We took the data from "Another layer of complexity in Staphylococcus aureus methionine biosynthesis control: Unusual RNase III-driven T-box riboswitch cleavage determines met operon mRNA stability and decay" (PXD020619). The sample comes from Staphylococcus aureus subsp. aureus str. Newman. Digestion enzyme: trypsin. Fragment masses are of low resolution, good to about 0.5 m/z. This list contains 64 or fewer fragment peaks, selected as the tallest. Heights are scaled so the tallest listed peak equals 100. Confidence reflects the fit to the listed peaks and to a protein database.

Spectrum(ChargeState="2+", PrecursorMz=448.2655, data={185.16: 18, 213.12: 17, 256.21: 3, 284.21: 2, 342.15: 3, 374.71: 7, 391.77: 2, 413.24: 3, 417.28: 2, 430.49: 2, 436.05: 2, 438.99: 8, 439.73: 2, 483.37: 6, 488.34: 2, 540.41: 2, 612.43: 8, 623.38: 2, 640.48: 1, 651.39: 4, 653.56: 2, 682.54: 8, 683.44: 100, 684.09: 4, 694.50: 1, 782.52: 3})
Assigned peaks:
* 185.16 = y_1+ +R(+10.01)
* 483.37 = y_4+ +NIA
* 612.43 = y_5+ +E
* 683.44 = y_6+ +A
* 342.15 = y_6++
* 782.52 = y_7+ +V
* 213.12 = b_2+ +LV
* 284.21 = b_3+ +A
* 413.24 = b_4+ +E
* 623.38 = b_6-NH3+
Best hit: LVAENIAR(+10.01), 99%
Theoretical neutral mass: 894.5162 Da | Explained intensity: 76% | Protein match: Small ribosomal subunit protein uS3 (rpsC, A6QJ86) | Protein positions: 114-121 | Organism: Staphylococcus aureus | Observed mass: 894.516 Da